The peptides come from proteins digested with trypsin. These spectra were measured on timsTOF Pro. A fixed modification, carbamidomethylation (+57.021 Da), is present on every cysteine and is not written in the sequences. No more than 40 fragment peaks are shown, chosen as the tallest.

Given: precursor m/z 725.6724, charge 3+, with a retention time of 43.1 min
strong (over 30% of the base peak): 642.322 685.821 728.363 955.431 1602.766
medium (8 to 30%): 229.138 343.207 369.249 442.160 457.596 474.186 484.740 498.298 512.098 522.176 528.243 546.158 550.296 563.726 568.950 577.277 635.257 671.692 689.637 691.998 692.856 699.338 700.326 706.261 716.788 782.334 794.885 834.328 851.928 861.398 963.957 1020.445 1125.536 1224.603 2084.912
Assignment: TEENVM[+15.9949]ATGELNINHYPAR [90%]
Modified residues: oxidation on M6
Formula: C91H143N27O33S
Calculated monoisotopic mass: 2174.0062 Da
Precursor error: -5.0 ppm
Backbone bonds with an ion: 6 of 18
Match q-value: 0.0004
Observed mass: 2173.995 Da
Order not fixed by the main ion series: T1-N4, G9-Y16, P17-R19
Identified fragments:
1602.766 → y14
642.322 → y11++
728.363 → y13++
474.186 → b4
692.856 → y12++
963.957 → y17-H2O++
343.207 → y3